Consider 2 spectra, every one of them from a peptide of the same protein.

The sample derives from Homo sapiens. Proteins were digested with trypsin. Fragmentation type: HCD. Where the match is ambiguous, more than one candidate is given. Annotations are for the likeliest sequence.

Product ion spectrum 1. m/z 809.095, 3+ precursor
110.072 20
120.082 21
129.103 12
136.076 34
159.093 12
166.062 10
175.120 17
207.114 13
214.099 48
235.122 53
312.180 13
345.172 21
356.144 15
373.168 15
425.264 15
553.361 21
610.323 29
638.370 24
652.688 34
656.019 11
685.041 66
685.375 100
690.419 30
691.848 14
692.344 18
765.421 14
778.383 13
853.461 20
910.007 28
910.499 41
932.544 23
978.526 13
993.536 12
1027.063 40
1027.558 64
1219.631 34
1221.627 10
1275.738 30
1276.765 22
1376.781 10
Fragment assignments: {"175.120": "y1 +R", "312.180": "y2 +H", "425.264": "y3 +I", "553.361": "y4 +K", "690.419": "y5 +H", "932.544": "y7 +EL", "1275.738": "y10 +PFV", "638.370": "y10++", "1376.781": "y11 +T", "853.461": "y14++ +DDV", "910.007": "y15++ +L", "978.526": "y16++ +H", "652.688": "y16+++", "1027.063": "y17++ +P", "685.041": "y17+++", "373.168": "b2 +WW", "345.172": "a2", "110.072": "immonium H", "120.082": "immonium F", "159.093": "immonium W", "685.375": "y17+++ isotope", "1027.558": "y17++ isotope"}
Proposed peptide: WWPHLDDVTPFVELHKIHR
Estimated confidence: very high, 99%

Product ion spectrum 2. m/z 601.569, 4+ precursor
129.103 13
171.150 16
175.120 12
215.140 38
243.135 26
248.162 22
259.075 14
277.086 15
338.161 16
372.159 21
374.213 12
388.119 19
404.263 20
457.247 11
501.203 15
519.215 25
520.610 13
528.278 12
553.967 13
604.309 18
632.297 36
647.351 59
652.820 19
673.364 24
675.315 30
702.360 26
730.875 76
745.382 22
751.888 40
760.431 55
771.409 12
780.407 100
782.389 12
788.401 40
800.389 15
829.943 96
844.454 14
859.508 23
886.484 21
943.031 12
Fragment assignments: {"175.120": "y1 +R", "404.263": "y3 +TK", "647.351": "y6 +GAD", "760.431": "y7 +I", "859.508": "y8 +V", "673.364": "y12++", "730.875": "y13++ +D", "780.407": "y14++ +V", "520.610": "y14+++", "829.943": "y15++ +V", "886.484": "y16++ +I", "943.031": "y17++ +L", "243.135": "b2 +LE", "519.215": "b4 +EM(+15.99)", "632.297": "b5 +L", "745.382": "b6 +I", "844.454": "b7 +V", "771.409": "y14-H2O++", "501.203": "b4-H2O", "215.140": "a2", "604.309": "a5", "259.075": "internal-EM(+15.99)-H2O", "277.086": "internal-EM(+15.99)", "374.213": "internal-M(+15.99)LI"}
Proposed peptide: LEEM(+15.99)LIVVDENDKVIGADTKR
Estimated confidence: very high, 99%

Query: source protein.
Isopentenyl-diphosphate delta-isomerase 2 (IDI2, Q9BXS1).

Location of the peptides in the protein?
LEEMLIVVDENDKVIGADTKR (17-37), WWPHLDDVTPFVELHKIHR (208-226).

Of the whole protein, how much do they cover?
40 out of 227 residues (18%).